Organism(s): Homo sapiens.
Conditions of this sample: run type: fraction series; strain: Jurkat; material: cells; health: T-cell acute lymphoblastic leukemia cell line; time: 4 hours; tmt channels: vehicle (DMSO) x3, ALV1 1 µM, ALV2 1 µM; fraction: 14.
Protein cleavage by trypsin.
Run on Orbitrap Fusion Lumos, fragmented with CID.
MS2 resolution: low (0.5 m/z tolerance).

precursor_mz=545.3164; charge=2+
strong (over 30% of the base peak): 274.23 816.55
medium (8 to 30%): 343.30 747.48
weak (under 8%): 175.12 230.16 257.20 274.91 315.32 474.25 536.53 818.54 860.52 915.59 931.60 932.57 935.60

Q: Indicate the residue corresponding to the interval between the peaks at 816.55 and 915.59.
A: Observed 99.04, residue mass 99.07, matched to valine (V).

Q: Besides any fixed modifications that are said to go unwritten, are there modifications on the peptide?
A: Modified: yes (a TMT 6/10/11-plex tag on the N-terminus).

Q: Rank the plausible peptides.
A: [+229.1629]-IPNFDVR
Reliability: 98%

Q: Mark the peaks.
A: 175.12 y1, 257.20 y2-NH3, 274.23 y2, 315.32 a1, 343.30 b1, 747.48 y6, 816.55 b5, 915.59 b6

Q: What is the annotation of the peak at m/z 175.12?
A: The peak at m/z 175.12 is y1: the last residue (R), charge 1+.

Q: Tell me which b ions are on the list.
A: b1, b5 and b6.

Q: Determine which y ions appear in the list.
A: y1, y2 and y6.

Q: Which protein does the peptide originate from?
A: DNA topoisomerase 2-alpha (TOP2A, P11388), residues 864 to 870.